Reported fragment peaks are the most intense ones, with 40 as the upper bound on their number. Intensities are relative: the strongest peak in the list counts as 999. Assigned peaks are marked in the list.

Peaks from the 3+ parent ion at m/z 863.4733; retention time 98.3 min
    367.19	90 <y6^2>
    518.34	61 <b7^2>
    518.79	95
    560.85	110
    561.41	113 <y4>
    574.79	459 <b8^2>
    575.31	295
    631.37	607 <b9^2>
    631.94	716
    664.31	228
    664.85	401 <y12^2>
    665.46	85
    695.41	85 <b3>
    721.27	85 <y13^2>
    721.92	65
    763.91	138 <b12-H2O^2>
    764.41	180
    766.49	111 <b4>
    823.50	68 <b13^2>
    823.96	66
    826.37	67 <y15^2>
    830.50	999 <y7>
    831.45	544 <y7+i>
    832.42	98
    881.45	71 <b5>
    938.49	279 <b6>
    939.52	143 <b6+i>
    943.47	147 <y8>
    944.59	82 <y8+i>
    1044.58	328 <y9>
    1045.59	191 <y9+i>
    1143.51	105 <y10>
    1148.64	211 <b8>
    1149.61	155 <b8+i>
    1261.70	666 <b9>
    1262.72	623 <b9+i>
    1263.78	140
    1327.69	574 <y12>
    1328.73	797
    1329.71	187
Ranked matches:
1. (tmtpro)-NIYADGPILPSVTLPDGTVWR [secure, 99%]
Calculated mass: 2587.3971 Da; Share of listed intensity explained: 71%; Bonds covered: 13 of 20; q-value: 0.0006; Residues whose order the peaks leave open: N1-Y3, P10-S11, D16-G17, T18-R21

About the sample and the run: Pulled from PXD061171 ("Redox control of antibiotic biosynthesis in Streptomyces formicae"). The sample was obtained from Streptomyces formicae. Experimental condition: material: whole-cell biomass; medium: SFM agar; time: 5 days growth. The peptides come from proteins digested with trypsin. Setup: Orbitrap Eclipse, CID. The fragment scans are low resolution (about ±0.5 m/z).